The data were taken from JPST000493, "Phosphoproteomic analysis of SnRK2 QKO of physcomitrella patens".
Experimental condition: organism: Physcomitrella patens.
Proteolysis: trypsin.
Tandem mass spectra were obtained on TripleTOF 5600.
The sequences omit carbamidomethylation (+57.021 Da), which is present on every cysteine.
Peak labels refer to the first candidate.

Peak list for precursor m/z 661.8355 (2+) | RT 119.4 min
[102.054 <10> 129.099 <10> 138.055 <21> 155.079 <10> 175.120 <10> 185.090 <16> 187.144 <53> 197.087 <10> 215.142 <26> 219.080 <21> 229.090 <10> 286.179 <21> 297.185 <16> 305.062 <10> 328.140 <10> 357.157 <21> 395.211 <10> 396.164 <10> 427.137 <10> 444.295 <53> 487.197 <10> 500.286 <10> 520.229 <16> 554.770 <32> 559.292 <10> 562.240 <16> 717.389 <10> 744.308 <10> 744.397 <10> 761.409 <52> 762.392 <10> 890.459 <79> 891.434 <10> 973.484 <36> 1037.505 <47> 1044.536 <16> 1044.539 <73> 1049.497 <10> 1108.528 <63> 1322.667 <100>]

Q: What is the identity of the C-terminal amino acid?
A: Residue: arginine (R).

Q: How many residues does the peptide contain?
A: Number of residues: 12.

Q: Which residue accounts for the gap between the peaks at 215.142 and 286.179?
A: A residue mass of 71.037, that of alanine (A), matches the observed gap of 71.037.

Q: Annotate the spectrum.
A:
| m/z | ion |
|---|---|
| 175.120 | y1 +R |
| 444.295 | y4 +GLV |
| 761.409 | y7 +TTD |
| 890.459 | y8 +E |
| 1037.505 | y9 +M[+15.9949] |
| 1108.528 | y10 +A |
| 554.770 | y10++ |
| 215.142 | b2 +TI |
| 286.179 | b3 +A |
| 1049.497 | b10 |
| 744.397 | y7-NH3 |
| 1044.539 | y10-CH4SO |
| 187.144 | a2 |
| 1322.667 | p |
| 219.080 | int(AM[+15.9949]) |
| 102.054 | imm(E) |

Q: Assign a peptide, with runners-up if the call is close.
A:
#1 TIAM[+15.9949]ETTDGLVR	99%

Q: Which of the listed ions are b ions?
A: b2, b3 and b10.

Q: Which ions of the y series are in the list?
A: y1, y4, y7, y8, y9 and y10.

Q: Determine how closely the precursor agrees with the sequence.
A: Compared with the calculated m/z (661.8347), the error amounts to +1.3 ppm.